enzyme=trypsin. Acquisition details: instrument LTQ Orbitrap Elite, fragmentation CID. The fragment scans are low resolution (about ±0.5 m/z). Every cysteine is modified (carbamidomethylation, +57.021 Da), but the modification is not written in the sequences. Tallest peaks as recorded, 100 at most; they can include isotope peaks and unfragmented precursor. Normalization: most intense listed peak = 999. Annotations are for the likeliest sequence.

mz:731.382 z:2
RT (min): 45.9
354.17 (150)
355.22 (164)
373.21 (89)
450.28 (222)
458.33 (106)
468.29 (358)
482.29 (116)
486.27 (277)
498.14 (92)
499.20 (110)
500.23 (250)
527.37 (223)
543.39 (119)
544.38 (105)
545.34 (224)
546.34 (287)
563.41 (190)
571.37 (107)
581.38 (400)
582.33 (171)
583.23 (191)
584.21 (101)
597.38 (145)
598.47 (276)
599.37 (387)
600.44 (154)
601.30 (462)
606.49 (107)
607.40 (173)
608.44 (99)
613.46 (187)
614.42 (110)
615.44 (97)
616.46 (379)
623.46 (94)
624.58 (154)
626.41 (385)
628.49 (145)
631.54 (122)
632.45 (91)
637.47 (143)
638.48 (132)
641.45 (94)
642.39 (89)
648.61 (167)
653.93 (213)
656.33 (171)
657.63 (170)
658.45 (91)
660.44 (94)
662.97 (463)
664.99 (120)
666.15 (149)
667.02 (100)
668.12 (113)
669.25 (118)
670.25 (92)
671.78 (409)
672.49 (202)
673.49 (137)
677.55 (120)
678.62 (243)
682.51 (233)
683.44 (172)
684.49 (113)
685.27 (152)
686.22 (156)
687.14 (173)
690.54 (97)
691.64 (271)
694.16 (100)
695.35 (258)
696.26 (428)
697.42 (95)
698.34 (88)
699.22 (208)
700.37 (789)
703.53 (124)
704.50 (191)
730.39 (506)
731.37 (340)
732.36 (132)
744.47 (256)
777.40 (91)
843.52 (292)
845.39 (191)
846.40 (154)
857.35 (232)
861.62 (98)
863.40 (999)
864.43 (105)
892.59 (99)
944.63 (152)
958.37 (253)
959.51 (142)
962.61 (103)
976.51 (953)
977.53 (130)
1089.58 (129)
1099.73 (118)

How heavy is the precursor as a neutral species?
Taking the proton mass 1.00728 off the m/z and then multiplying by 2 gives 1460.749 Da.

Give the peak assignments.
500.23 -> y4, 601.30 -> y5, 700.37 -> y6, 863.40 -> y7, 976.51 -> y8, 1089.58 -> y9, 373.21 -> b4, 486.27 -> b5, 599.37 -> b6, 861.62 -> b8, 962.61 -> b9, 1099.73 -> b10, 583.23 -> y5-H2O, 355.22 -> b4-H2O, 468.29 -> b5-H2O, 581.38 -> b6-H2O, 744.47 -> b7-H2O, 843.52 -> b8-H2O, 458.33 -> a5, 582.33 -> b6-H2O iso1, 600.44 -> b6 iso1, 864.43 -> y7 iso1, 977.53 -> y8 iso1

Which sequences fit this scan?
#1 LGTTIIYVTHDQT (very high, 99%)

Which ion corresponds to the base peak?
What appears at m/z 863.40 is y7, namely the last 7 residues (YVTHDQT), charge 1+.

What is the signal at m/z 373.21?
m/z 373.21, ion b4, the first 4 residues (LGTT), charge 1+.